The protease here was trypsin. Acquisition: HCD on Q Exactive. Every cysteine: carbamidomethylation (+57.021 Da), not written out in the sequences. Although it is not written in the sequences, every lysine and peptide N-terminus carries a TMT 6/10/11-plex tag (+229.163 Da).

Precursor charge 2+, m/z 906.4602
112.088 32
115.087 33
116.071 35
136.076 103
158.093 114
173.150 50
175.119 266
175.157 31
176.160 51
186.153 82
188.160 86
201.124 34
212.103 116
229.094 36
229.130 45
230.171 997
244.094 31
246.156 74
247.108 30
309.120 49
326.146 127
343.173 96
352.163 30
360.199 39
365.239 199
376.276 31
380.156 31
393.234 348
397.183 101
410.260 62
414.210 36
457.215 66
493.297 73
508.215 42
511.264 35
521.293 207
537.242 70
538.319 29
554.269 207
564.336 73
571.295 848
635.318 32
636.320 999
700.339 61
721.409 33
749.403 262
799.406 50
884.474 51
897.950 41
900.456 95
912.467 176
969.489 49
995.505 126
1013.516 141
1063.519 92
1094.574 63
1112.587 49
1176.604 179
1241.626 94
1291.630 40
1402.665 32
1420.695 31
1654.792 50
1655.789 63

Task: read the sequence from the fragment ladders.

Precursor m/z = 906.4602, charge = 2+, neutral mass = 1810.906 Da.

Start at 19.018 (water plus a proton) and follow the y series from the C-terminus:
y1 175.119: +156.101 = R
y2 246.156: +71.037 = A
y3 360.199: +114.043 = N
y5 571.295: +211.096 = tentatively N + P, order unknown
y6 700.339: +129.044 = E
y7 799.406: +99.067 = V
y8 900.456: +101.050 = T
y9 1063.519: +163.063 = Y
y10 1176.604: +113.085 = L/I
y11 1291.630: +115.026 = D
What is left from the last y ion to MH+: 520.28 = tentatively Q + Y, after taking off the terminal +229.16, order unknown

b ions in order from the N-terminus, measured from a proton (1.007):
b1 393.234: +392.227 = Y with the terminal +229.16
b2 521.293: +128.059 = Q
b3 636.320: +115.027 = D
b4 749.403: +113.083 = L/I
b5 912.467: +163.064 = Y
b6 1013.516: +101.049 = T
b7 1112.587: +99.071 = V
b8 1241.626: +129.039 = E

So far the sequence reads YQDLYTVE<211.096>NAR, with masses in place of the unread parts. Read L as L or I.

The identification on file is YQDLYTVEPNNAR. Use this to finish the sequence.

211.096 Da is PN, whose residues add up to 211.096.
Calculated mass 1810.905 Da; observed 1810.906 Da.

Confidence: 99%
Peak assignments: 636.320 = b3; 230.171 = tag ion; 571.295 = y5; 393.234 = b1; 175.119 = y1; 749.403 = b4; 521.293 = b2; 554.269 = y5-17; 365.239 = a1; 1176.604 = y10; 912.467 = b5; 1013.516 = b6; 326.146 = internal PNN; 995.505 = b6-18; 212.103 = internal PN; 158.093 = y1-17; 136.076 = Imm-Y; 397.183 = internal PNNA; 343.173 = y3-17; 900.456 = y8; 1241.626 = b8; 1063.519 = y9; 246.156 = y2; 493.297 = a2; 457.215 = y4-17; 1094.574 = b7-18; 700.339 = y6; 884.474 = a5; 799.406 = y7; 1112.587 = b7; 229.130 = y2-17; 897.950 = parent-17^2; 1291.630 = y11; 360.199 = y3; 229.094 = internal NN; 201.124 = internal TV; 721.409 = a4; 1402.665 = y12-17; 112.088 = Imm-R-17; 244.094 = internal QD